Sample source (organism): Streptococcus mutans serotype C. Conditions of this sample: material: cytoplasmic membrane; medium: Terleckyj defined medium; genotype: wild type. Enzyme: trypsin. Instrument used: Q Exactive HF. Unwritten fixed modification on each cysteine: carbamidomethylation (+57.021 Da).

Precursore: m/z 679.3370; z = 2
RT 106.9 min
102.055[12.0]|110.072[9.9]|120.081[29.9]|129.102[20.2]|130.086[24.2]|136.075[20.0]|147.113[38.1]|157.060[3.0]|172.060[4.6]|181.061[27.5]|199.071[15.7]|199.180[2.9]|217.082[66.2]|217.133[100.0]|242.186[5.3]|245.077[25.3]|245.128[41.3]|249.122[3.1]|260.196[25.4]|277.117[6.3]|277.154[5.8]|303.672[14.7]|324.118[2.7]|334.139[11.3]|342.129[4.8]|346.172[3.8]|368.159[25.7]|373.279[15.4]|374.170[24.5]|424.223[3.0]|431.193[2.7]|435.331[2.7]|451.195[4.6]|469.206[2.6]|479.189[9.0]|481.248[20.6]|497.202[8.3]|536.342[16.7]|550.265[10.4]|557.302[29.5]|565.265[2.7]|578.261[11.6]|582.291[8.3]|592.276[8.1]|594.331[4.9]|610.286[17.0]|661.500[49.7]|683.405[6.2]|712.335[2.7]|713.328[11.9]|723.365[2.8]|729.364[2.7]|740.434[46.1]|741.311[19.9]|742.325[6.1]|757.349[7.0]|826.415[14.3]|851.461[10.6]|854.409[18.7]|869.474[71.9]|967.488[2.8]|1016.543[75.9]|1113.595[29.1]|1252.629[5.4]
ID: DEPFEGFYLIK [99%]
Chemical formula: C66H92N12O19; Mass error: -0.5 ppm; Cleavages seen: 9 of 10; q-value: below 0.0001; From protein: 3'-5' exoribonuclease YhaM family protein (IGS65_006085, A0AAX1K0H1); Location: 9-19; Species: Streptococcus mutans; Observed mass: 1356.659 Da
Ions assigned: y(1) +K = 147.113, y(2) +I = 260.196, y(3) +L = 373.279, y(4) +Y = 536.342, y(5) +F = 683.405, y(6) +G = 740.434, y(7) +E = 869.474, y(8) +F = 1016.543, y(9) +P = 1113.595, y(9)^2 = 557.302, b(2) +DE = 245.077, b(3) +P = 342.129, y(1)-H2O = 129.102, y(1)-NH3 = 130.086, y(2)-H2O = 242.186, y(7)-H2O = 851.461, b(3)-H2O = 324.118, a(2) = 217.082, internal PF-CO = 217.133, internal PF = 245.128, internal FE-CO = 249.122, internal FE = 277.117, internal YL = 277.154, internal FEG = 334.139, internal GFY = 368.159, internal EPF = 374.170, internal FYL = 424.223, internal PFEG = 431.193, internal EGFY = 497.202, internal PFEGF = 578.261, imm. E = 102.055, imm. F = 120.081, imm. Y = 136.075